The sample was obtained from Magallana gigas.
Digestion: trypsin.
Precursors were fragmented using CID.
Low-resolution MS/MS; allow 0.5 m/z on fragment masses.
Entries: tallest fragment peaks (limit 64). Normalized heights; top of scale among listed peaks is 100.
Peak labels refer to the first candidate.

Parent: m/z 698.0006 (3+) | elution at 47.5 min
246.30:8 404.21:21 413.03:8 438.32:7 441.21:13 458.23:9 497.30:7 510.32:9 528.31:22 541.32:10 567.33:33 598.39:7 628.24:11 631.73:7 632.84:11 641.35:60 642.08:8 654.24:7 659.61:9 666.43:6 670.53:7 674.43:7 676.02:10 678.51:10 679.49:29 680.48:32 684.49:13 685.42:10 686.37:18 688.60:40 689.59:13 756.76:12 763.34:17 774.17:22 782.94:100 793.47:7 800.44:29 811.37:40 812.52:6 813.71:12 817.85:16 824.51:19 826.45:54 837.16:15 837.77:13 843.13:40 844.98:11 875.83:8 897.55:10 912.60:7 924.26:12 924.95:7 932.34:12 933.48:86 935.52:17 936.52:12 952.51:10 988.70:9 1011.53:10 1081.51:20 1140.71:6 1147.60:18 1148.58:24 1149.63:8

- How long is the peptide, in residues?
  18 residues.

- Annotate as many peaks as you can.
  {"404.21": "y3+ +NDR", "567.33": "y4+ +Y", "824.51": "y6+ +QE", "952.51": "y7+ +Q", "1081.51": "y8+ +E", "541.32": "y8++", "641.35": "y10++ +TV", "782.94": "y13++ +PGE", "826.45": "y14++ +S", "875.83": "y15++ +V", "933.48": "y16++ +D", "441.21": "b4+", "528.31": "b5+ +S", "811.37": "b8+ +PGE", "912.60": "b9+ +T", "1011.53": "b10+ +V", "1140.71": "b11+ +E", "763.34": "b14++ +QQE", "844.98": "b15++ +Y", "510.32": "b5-H2O+", "793.47": "b8-H2O+", "497.30": "b10-H2O++", "812.52": "b8+ isotope"}

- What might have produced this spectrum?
  IIDVSPGETVEQQEYNDR
P(correct): 0.99

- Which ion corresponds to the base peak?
  m/z 782.94 is labelled y13++, which refers to the last 13 residues (PGETVEQQEYNDR), charge 2+.

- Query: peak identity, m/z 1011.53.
  The peak at m/z 1011.53 is the ion b10+, which here means the first 10 residues (IIDVSPGETV), charge 1+.

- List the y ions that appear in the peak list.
  y3, y4, y6, y7, y8, y10, y13, y14, y15 and y16.

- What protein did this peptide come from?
  Uncharacterized protein (CGI_10022195, K1QM76), residues 25 to 42; it is shared, with other genes numbering 1.